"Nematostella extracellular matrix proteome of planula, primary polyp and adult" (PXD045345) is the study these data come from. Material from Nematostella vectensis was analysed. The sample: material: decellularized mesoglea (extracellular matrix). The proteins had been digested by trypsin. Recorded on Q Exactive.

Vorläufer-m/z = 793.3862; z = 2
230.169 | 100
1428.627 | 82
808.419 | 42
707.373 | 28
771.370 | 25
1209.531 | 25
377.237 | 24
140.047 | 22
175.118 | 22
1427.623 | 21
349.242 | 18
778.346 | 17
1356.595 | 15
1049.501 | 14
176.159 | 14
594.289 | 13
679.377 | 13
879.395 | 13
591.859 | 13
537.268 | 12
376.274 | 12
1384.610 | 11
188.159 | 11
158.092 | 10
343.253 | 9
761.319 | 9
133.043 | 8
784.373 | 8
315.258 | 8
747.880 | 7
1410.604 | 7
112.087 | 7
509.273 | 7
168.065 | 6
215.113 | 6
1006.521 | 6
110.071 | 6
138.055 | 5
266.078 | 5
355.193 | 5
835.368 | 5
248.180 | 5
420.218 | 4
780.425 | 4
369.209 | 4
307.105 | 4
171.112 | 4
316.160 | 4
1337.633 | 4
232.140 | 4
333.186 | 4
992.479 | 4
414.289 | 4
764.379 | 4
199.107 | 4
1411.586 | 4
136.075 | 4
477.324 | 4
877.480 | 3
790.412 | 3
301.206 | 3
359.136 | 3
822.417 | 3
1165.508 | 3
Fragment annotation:
- 112.087: imm R-NH3
- 133.043: imm C(cam)
- 158.092: y1-NH3
- 175.118: y1
- 215.113: y2-NH3
- 230.169: intact tag
- 232.140: y2
- 316.160: y3-NH3
- 333.186: y3
- 349.242: a1
- 359.136: int PTC[+57.0215]
- 377.237: b1
- 420.218: y4
- 509.273: a2
- 537.268: b2
- 594.289: b3
- 679.377: a4
- 707.373: b4
- 761.319: y7-NH3
- 778.346: y7
- 780.425: a5
- 784.373: prec-H2O^2
- 790.412: b5-H2O
- 808.419: b5
- 879.395: y8
- 992.479: y9
- 1006.521: b7
- 1049.501: y10
- 1209.531: y11
Candidate peptides:
* [+229.1629]-FC[+57.0215]GITPTC[+57.0215]STGR (confidence 0.99)
Monoisotopic mass: 1584.7591 Da | Species: Nematostella vectensis | Observed mass: 1584.758 Da